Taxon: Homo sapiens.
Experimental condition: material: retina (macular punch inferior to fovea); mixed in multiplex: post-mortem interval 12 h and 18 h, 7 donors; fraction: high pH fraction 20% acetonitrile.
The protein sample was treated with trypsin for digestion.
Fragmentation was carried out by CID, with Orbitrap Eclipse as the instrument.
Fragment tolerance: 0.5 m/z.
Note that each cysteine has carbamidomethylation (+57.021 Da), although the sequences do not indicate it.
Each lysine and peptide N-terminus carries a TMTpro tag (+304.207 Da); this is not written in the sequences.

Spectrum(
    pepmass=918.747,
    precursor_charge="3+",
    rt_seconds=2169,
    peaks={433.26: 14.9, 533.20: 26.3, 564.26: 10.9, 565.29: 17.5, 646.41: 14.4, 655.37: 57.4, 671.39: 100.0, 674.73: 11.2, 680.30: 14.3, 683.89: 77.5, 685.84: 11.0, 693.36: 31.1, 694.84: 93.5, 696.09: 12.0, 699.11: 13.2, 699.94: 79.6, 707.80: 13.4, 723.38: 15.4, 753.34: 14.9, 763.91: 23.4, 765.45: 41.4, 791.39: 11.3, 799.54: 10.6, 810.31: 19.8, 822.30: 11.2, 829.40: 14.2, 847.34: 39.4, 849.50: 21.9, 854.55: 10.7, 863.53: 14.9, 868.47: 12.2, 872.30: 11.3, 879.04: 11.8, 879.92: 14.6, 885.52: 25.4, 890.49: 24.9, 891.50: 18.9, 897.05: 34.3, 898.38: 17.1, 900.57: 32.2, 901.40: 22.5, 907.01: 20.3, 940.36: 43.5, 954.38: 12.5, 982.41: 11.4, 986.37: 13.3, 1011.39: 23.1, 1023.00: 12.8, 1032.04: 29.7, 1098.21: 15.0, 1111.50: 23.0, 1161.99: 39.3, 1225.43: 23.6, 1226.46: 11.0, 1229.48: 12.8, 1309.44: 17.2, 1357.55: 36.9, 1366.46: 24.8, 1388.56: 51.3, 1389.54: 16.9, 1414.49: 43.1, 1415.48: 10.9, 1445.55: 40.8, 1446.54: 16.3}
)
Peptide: NM[Oxidation]GGPYGGGNYGPGGSGGSGGYGGR[Deamidated]SR (prob. 0.75); NM[Oxidation]GGPYGGGNYGPGGSGGSGGYGGRSR[Deamidated] (prob. 0.10)
The peaks do not settle the modification site.
Protein: Heterogeneous nuclear ribonucleoproteins A2/B1 (HNRNPA2B1, P22626)
Position in protein: 326-352
Species: Homo sapiens
Precursor neutral mass: 2753.219 Da
Annotated peaks for the first candidate:
- b11++, 694.84
- y16++, 683.89
- y15++, 655.37
- b11+, 1388.56
- b6+, 940.36
- y17++, 765.45
- b12+, 1445.55
- b17++, 900.57
- y5+, 533.20
- y16+, 1366.46
- b10+, 1225.43
- y11+, 1011.39
- b9+ or b22++, 1111.50
- y8+, 810.31
- y15+, 1309.44
- b11+ isotope, 1389.54
- b12+ isotope, 1446.54
- b16-H2O++, 863.53
- y7+, 753.34
- b4+, 680.30
- y10+, 954.38
- b14-H2O++, 791.39
- b16++, 872.30
- y16-H2O++, 674.73
- y18++, 822.30
- b10+ isotope, 1226.46